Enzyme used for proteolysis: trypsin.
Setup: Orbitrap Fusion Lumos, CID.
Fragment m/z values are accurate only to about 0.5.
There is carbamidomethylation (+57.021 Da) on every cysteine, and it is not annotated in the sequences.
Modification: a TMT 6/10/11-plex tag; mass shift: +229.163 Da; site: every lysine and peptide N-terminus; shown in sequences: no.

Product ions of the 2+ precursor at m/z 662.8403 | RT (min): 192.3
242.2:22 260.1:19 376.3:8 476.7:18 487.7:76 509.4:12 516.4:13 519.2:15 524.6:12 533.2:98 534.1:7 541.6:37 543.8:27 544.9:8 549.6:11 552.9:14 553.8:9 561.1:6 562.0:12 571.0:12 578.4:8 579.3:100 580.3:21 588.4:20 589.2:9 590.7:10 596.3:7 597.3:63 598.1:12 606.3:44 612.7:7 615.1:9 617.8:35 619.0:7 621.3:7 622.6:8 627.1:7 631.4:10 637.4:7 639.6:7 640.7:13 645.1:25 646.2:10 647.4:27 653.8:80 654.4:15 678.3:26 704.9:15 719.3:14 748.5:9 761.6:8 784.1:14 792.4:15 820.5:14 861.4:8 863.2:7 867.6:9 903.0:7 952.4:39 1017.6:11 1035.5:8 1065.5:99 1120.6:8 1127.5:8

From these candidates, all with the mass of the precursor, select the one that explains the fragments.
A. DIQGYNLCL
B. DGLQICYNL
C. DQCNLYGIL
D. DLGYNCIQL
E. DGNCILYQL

D
Matched b and y fragment ions: 2 for A, 0 for B, 1 for C, 8 for D and 3 for E.

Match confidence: 0.98
Explained peaks:
242.2  y2-18
260.1  y2
533.2  y4
534.1  y4 M+1
647.4  y5
653.8  prec-18(2+)
678.3  b4
792.4  b5
952.4  b6
1065.5  b7